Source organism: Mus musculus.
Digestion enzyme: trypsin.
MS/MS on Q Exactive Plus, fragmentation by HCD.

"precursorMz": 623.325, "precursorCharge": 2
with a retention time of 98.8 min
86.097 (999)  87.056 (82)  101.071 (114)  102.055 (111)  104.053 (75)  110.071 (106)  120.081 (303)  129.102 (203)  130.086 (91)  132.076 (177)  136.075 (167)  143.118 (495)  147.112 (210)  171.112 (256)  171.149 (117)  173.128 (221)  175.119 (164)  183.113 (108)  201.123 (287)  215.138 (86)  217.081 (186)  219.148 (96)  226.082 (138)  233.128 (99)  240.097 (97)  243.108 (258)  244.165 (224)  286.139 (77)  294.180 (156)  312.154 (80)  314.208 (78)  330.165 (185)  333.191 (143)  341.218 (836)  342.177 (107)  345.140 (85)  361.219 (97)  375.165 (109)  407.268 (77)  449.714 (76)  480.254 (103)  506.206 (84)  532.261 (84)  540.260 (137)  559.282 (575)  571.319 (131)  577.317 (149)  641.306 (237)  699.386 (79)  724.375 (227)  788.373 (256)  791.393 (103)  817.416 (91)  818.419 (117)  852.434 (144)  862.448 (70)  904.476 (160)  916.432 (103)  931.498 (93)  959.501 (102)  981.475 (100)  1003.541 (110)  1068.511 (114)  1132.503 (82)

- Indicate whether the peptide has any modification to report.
  None to report.

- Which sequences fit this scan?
  NQVLTLEDWK
Confidence in the match: 99%

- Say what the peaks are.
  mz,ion
86.097,imm L/I
87.056,a1
101.071,imm Q
102.055,imm E
129.102,y1-H2O
130.086,y1-NH3
147.112,y1
226.082,b2-NH3
243.108,b2
314.208,internal VLT
333.191,y2
341.218,internal QVL
342.177,b3
791.393,y6
904.476,y7
1003.541,y8

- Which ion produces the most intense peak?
  m/z 86.097 is imm L/I: the immonium ion of leucine or isoleucine.